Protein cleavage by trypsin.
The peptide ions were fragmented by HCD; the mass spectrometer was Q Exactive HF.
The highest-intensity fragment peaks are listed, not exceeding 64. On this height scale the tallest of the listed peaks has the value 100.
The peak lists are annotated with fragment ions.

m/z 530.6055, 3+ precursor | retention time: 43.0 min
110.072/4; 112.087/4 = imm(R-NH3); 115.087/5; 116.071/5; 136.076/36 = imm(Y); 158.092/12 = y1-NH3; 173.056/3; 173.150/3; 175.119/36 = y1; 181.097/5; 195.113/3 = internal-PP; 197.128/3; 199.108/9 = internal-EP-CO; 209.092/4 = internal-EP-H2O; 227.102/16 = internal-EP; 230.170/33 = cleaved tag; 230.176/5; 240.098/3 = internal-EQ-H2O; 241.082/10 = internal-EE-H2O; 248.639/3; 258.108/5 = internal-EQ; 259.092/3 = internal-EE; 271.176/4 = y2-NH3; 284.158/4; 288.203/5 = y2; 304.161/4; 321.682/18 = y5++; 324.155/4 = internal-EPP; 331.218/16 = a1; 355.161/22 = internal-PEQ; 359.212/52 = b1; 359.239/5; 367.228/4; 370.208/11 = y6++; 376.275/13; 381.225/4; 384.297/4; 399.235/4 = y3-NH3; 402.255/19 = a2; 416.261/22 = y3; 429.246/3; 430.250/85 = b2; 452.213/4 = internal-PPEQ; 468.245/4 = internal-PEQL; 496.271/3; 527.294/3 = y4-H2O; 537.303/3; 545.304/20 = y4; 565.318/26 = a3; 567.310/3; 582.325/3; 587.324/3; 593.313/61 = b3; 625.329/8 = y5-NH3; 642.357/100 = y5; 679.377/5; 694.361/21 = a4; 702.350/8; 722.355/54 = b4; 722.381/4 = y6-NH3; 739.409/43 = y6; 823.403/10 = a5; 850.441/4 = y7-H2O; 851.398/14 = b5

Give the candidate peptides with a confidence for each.
(tmt)-EAYEEPPEQLR
Reliability: 0.99

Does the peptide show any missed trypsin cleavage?
Zero.

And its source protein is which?
Cell surface A33 antigen (GPA33, Q99795), residues 279 to 289.